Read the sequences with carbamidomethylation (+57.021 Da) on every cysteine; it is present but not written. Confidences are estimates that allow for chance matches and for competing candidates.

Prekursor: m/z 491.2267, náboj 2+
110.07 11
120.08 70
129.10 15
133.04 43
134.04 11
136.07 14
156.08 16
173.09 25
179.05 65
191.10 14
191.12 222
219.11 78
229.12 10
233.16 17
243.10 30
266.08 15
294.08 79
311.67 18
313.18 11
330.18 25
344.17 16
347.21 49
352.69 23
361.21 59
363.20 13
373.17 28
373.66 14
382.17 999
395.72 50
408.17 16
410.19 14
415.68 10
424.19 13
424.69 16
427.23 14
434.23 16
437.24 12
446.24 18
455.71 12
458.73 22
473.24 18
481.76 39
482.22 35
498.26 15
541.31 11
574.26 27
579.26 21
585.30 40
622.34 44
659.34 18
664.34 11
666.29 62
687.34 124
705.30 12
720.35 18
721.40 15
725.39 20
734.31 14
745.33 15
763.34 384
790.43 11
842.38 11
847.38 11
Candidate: AFPSKNASC, probability 0.99
Elemental formula: C41H64N12O14S
Monoisotopic mass: 980.4386 Da
Precursor error: +0.3 ppm
Explained intensity: 68%
Bond coverage: 6 of 8
Observed mass: 980.439 Da
Residues the ladder does not order: K5-A7
Interpreted peaks: y1 +C 179.05, y2 +S 266.08, y5 +KNA 579.26, y6 +S 666.29, y7 +P 763.34, y7^2 382.17, y8^2 +F 455.71, b2 +AF 219.11, y7-H2O 745.33, y7-H2O^2 373.17, y7-NH3^2 373.66, a2 191.12, parent-H2O^2 482.22, int PSK 313.18, int SKN 330.18, int PSKN 427.23, int PSKNA 498.26, int PSKNAS 585.30, immonium F 120.08, immonium C(cam) 133.04

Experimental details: The sample: run type: standard. MS2 fragmentation method: HCD. The sample consists of synthetic peptides.